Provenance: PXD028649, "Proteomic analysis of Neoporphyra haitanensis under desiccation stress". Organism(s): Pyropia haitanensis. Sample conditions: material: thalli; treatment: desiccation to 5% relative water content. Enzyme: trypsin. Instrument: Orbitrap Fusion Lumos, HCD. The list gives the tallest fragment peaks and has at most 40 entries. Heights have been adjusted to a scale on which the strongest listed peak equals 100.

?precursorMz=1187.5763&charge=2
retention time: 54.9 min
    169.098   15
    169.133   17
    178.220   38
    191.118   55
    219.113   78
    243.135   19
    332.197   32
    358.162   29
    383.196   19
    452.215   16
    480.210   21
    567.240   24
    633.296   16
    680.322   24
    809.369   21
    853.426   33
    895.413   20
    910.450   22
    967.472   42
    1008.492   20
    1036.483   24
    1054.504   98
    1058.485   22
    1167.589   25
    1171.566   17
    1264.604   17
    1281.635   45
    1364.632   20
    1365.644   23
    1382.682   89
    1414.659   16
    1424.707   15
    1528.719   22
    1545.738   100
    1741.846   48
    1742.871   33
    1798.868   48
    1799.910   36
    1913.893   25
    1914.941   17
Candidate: AFLEDGPVYTNISGGPHMIENL
Probability correct: 98%
Could also be: none found
Formula: C106H160N26O34S
Mass error: +2.9 ppm
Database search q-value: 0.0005
Order not fixed by the main ion series: A1-F2, P7-V8, P16-L22
Labelled peaks: 1545.738 (y(14)), 1054.504 (y(10)), 1382.682 (y(13)), 219.113 (b(2)), 191.118 (a(2)), 1741.846 (y(16)), 1798.868 (y(17)), 1281.635 (y(12)), 967.472 (y(9)), 853.426 (y(7)), 332.197 (b(3)), 358.162 (y(3)-NH3), 1913.893 (y(18)), 1167.589 (y(11)), 1036.483 (y(10)-H2O), 1365.644 (y(13)-NH3), 910.450 (y(8)), 1528.719 (y(14)-NH3), 243.135 (internal LE), 1264.604 (y(12)-NH3), 633.296 (b(6))